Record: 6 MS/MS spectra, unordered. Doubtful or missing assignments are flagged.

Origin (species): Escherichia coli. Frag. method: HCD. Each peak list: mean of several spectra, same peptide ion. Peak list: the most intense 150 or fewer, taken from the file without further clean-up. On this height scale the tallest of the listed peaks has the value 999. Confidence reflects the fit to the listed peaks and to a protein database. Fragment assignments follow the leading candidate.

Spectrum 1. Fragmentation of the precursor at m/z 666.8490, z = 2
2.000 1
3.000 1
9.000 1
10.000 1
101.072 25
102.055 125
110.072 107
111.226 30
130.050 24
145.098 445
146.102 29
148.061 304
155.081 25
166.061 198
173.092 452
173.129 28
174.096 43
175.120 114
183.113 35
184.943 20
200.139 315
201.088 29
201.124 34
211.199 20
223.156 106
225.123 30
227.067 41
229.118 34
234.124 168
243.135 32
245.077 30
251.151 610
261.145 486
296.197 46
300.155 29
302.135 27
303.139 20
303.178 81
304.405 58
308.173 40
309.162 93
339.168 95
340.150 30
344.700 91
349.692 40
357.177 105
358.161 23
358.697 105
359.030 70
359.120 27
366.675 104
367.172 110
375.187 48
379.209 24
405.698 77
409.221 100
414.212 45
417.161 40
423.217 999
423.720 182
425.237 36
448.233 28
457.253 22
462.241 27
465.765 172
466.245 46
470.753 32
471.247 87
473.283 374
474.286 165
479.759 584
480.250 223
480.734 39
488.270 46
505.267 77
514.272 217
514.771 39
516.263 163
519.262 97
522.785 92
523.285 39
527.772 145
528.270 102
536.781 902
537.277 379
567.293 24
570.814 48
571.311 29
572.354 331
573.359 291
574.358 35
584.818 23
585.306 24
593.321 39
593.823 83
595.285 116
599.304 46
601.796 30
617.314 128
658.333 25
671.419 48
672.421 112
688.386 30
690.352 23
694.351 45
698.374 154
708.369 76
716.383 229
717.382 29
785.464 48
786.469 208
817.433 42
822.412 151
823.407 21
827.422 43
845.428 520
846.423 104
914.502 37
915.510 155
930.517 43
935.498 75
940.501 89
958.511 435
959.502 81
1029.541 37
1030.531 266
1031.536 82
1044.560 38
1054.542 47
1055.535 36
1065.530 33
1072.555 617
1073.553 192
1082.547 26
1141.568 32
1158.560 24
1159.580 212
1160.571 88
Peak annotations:
148.061,y1 +E
261.145,y2 +L
375.187,y3 +N
488.270,y4 +L
817.433,y7 +TVE
1082.547,y10 +GAH
251.151,b2 +LH
308.173,b3 +G
379.209,b4 +A
516.263,b5 +H
617.314,b6 +T
309.162,b6(2+)
716.383,b7 +V
358.697,b7(2+)
845.428,b8 +E
423.217,b8(2+)
958.511,b9 +L
479.759,b9(2+)
1072.555,b10 +N
536.781,b10(2+)
593.321,b11(2+) +L
130.050,y1-H2O
243.135,y2-H2O
357.177,y3-H2O
358.161,y3-NH3
471.247,y4-NH3
1065.530,y10-NH3
601.796,y11-NH3(2+)
599.304,b6-H2O
300.155,b6-H2O(2+)
698.374,b7-H2O
349.692,b7-H2O(2+)
827.422,b8-H2O
414.212,b8-H2O(2+)
940.501,b9-H2O
470.753,b9-H2O(2+)
1054.542,b10-H2O
527.772,b10-H2O(2+)
223.156,a2
688.386,a7
930.517,a9
1044.560,a10
658.333,prec-NH3(2+)
173.129,int(TV-CO)
183.113,int(TV-H2O)
201.124,int(TV)
229.118,int(VE)
367.172,int(GAHT)
409.221,int(AHTV)
102.055,imm E
110.072,imm H
423.720,b8(2+) isotope
528.270,b10-H2O(2+) isotope
537.277,b10(2+) isotope
717.382,b7 isotope
846.423,b8 isotope
959.502,b9 isotope
1055.535,b10-H2O isotope
1073.553,b10 isotope
Possible identities:
1) LHGAHTVELNLE | 99%

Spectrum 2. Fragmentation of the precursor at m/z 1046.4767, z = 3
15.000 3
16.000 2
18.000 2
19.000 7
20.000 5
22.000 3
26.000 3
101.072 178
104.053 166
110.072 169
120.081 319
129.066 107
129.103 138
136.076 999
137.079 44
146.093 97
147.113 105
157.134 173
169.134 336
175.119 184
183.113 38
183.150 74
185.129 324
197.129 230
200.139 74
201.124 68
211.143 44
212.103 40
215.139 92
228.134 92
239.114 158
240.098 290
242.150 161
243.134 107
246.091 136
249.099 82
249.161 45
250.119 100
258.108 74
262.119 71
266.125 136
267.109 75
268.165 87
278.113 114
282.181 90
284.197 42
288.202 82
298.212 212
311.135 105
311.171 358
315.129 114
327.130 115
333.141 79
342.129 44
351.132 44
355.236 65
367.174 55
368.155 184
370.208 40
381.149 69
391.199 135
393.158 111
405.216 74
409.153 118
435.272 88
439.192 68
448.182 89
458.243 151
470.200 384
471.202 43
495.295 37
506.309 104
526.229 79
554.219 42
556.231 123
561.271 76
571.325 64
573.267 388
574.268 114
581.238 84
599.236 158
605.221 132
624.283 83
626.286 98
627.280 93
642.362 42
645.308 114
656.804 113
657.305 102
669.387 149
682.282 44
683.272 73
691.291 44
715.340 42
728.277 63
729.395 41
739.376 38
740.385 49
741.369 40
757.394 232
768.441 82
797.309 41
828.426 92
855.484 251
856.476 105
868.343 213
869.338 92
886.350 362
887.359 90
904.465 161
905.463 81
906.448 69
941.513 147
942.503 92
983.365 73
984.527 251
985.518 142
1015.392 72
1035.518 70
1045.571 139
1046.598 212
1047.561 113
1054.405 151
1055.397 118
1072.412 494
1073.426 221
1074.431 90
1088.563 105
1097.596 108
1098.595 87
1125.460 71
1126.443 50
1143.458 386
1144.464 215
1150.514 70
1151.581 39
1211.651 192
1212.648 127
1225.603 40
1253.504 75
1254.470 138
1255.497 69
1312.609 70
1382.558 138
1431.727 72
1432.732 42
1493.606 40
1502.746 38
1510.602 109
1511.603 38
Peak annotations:
333.141,y3 +QDA
470.200,y4 +H
599.236,y5 +E
728.277,y6 +E
886.350,y8 +GT
1015.392,y9 +E
1072.412,y10 +G
1143.458,y11 +A
185.129,b2 +LA
282.181,b3 +P
495.295,b5 +VN
642.362,b6 +F
757.394,b7 +D
828.426,b8 +A
941.513,b9 +L
1088.563,b10 +F
315.129,y3-H2O
581.238,y5-H2O
868.343,y8-H2O
1054.405,y10-H2O
1125.460,y11-H2O
1126.443,y11-NH3
1253.504,y12-H2O
1254.470,y12-NH3
1382.558,y13-NH3
691.291,y13-H2O(2+)
1510.602,y14-NH3
739.376,b7-H2O
157.134,a2
729.395,a7
240.098,int(AGE-H2O)
258.108,int(AGE)
268.165,int(APV)
311.171,int(PVN)
370.208,int(LQQ)
381.149,int(HQD)
405.216,int(YLQ)
448.182,int(NFDA)
458.243,int(PVNF)
573.267,int(PVNFD)
101.072,imm Q
104.053,imm M
110.072,imm H
120.081,imm F
136.076,imm Y
137.079,imm Y isotope
471.202,y4 isotope
574.268,int(PVNFD) isotope
869.338,y8-H2O isotope
887.359,y8 isotope
942.503,b9 isotope
1055.397,y10-H2O isotope
1073.426,y10 isotope
1074.431,y10 2nd isotope
1144.464,y11 isotope
1511.603,y14-NH3 isotope
Possible identities:
1) LAPVNFDALFMN[+0.9840]YLQQQAGEGTEEHQDA | 99%

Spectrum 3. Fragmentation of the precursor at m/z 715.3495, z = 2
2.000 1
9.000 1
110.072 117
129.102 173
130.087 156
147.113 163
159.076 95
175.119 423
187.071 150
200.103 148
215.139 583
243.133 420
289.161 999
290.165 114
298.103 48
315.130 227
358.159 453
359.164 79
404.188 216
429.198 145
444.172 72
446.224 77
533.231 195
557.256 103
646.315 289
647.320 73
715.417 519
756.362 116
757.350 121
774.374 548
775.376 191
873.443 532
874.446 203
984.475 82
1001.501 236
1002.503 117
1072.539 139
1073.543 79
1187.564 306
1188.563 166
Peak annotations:
175.119,y1 +R
289.161,y2 +N
404.188,y3 +N[+0.9840]
533.231,y4 +E
646.315,y5 +L
774.374,y6 +Q
873.443,y7 +V
1001.501,y8 +Q
1072.539,y9 +A
1187.564,y10 +D
243.133,b2 +LE
358.159,b3 +D
429.198,b4 +A
557.256,b5 +Q
756.362,y6-H2O
757.350,y6-NH3
984.475,y8-NH3
215.139,a2
159.076,int(DA-CO)
187.071,int(DA)
200.103,int(AQ)
315.130,int(DAQ)
444.172,int(EDAQ)
290.165,y2 isotope
359.164,b3 isotope
647.320,y5 isotope
775.376,y6 isotope
874.446,y7 isotope
1002.503,y8 isotope
1073.543,y9 isotope
1188.563,y10 isotope
Possible identities:
1) LEDAQVQLEN[+0.9840]NR | 80%
2) LEDAQVQLENN[+0.9840]R | 20%
The peaks do not settle the modification site.

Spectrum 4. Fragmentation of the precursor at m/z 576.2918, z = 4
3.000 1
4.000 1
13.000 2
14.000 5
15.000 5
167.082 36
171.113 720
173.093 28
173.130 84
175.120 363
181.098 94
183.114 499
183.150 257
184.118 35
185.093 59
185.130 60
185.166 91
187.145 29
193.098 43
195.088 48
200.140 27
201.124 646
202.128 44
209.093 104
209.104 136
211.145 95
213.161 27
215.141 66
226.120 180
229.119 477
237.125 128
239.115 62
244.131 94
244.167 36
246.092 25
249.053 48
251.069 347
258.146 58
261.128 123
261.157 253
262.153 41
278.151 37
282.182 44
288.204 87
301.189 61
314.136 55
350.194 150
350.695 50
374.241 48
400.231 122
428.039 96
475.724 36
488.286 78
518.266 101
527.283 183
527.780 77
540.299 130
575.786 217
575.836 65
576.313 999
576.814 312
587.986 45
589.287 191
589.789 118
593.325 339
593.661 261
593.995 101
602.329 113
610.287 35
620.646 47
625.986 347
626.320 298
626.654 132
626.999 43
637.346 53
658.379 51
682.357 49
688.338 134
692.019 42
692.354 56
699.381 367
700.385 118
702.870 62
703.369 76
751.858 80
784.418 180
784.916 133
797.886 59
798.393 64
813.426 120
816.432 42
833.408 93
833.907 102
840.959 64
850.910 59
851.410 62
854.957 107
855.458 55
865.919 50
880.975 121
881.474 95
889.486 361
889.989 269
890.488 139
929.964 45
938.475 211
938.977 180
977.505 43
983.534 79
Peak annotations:
261.157,y2 +NK
374.241,y3 +L
488.286,y4 +N
602.329,y5 +N
699.381,y6 +P
350.194,y6(2+)
813.426,y7 +N
983.534,y9 +GL
797.886,y13(2+)
833.408,y14(2+) +A
938.475,y16(2+) +PI
625.986,y16(3+)
692.019,y18(3+) +PT
229.119,b2 +LD
244.131,y2-NH3
682.357,y6-NH3
929.964,y16-NH3(2+)
201.124,a2
282.182,int(PIA)
314.136,int(DPT)
202.128,a2 isotope
350.695,y6(2+) isotope
626.320,y16(3+) isotope
626.654,y16(3+) 2nd isotope
626.999,y16(3+) 3rd isotope
692.354,y18(3+) isotope
700.385,y6 isotope
798.393,y13(2+) isotope
833.907,y14(2+) isotope
938.977,y16(2+) isotope
Possible identities:
1) LDPTPIAH[+79.9663]RTHGLNPNNLNK | 99%

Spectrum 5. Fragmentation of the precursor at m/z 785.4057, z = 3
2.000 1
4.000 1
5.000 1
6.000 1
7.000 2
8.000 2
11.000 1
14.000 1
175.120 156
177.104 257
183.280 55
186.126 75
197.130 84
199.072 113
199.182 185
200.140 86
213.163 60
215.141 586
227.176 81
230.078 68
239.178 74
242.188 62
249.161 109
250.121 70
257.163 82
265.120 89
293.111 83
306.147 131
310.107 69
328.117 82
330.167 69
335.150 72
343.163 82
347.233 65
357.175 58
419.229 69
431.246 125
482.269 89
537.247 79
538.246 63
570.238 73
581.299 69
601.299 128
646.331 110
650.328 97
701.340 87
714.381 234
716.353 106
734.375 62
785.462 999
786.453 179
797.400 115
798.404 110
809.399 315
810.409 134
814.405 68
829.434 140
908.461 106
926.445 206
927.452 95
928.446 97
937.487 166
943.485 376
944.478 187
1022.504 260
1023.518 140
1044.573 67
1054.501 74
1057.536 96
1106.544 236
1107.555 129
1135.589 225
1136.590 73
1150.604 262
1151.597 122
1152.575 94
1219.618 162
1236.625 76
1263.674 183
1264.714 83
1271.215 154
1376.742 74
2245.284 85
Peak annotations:
431.246,y3 +HFK
646.331,y5 +NT
809.399,y6 +Y
908.461,y7 +V
1022.504,y8 +N
1135.589,y9 +L
242.188,b2 +KI
186.126,b3(2+) +E
716.353,b6 +ESE
829.434,b7 +I
943.485,b8 +N
1106.544,b9 +Y
1219.618,b10 +L
482.269,b4-H2O
926.445,b8-NH3
601.299,b10-H2O(2+)
330.167,int(SEI)
357.175,int(EIN)
810.409,y6 isotope
927.452,b8-NH3 isotope
928.446,b8-NH3 2nd isotope
944.478,b8 isotope
1023.518,y8 isotope
1107.555,b9 isotope
1136.590,y9 isotope
Possible identities:
1) KIEESEINYLLNVYNTHFK | 99%

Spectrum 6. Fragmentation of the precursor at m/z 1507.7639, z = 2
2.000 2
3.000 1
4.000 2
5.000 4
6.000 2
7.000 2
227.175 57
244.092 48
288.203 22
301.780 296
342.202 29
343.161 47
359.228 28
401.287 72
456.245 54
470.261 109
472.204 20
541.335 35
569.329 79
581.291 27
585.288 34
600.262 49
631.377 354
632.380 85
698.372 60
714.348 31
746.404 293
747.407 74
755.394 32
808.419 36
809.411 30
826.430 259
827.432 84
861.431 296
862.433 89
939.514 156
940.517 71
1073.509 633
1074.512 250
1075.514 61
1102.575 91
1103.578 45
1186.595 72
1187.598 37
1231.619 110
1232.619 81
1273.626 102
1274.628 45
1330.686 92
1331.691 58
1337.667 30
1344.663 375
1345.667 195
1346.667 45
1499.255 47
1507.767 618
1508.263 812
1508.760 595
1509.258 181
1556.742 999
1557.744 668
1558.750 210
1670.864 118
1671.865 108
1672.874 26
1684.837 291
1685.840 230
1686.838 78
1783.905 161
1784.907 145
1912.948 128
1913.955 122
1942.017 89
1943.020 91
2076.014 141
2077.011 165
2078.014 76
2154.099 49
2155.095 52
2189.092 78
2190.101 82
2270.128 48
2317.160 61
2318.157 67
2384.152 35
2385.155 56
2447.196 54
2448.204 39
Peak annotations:
288.203,y2 +LR
401.287,y3 +L
631.377,y5 +TE
746.404,y6 +D
861.431,y7 +D
1073.509,y9 +PD
1186.595,y10 +I
1273.626,y11 +S
1344.663,y12 +A
1556.742,y14 +PD
1684.837,y15 +K
1783.905,y16 +V
1912.948,y17 +E
2076.014,y18 +Y
2189.092,y19 +L
2317.160,y21 +GA
227.175,b2 +LI
342.202,b3 +D
470.261,b4 +Q
569.329,b5 +V
698.372,b6 +E
755.394,b7 +G
826.430,b8 +A
939.514,b9 +L
1102.575,b10 +Y
1231.619,b11 +E
1330.686,b12 +V
1670.864,b15 +KPD
1942.017,b18 +ASI
2154.099,b20 +PD
2384.152,b22 +DD
808.419,b8-H2O
809.411,b8-NH3
541.335,a5
1499.255,prec-NH3(2+)
1507.767,prec(2+)
244.092,int(DQ)
343.161,int(DQV)
456.245,int(IDQV)
472.204,int(DQVE)
581.291,int(PDASIP)
632.380,y5 isotope
747.407,y6 isotope
827.432,b8 isotope
862.433,y7 isotope
940.517,b9 isotope
1074.512,y9 isotope
1075.514,y9 2nd isotope
1103.578,b10 isotope
1187.598,y10 isotope
1232.619,b11 isotope
1274.628,y11 isotope
1331.691,b12 isotope
1345.667,y12 isotope
1346.667,y12 2nd isotope
1508.263,prec(2+) isotope
1508.760,prec(2+) 2nd isotope
1509.258,prec(2+) 3rd isotope
1557.744,y14 isotope
1558.750,y14 2nd isotope
1671.865,b15 isotope
1672.874,b15 2nd isotope
1685.840,y15 isotope
1686.838,y15 2nd isotope
1784.907,y16 isotope
1913.955,y17 isotope
1943.020,b18 isotope
2077.011,y18 isotope
2078.014,y18 2nd isotope
2155.095,b20 isotope
2190.101,y19 isotope
2318.157,y21 isotope
2385.155,b22 isotope
Possible identities:
1) LIDQVEGALYEVKPDASIPDDDTELLR | 99%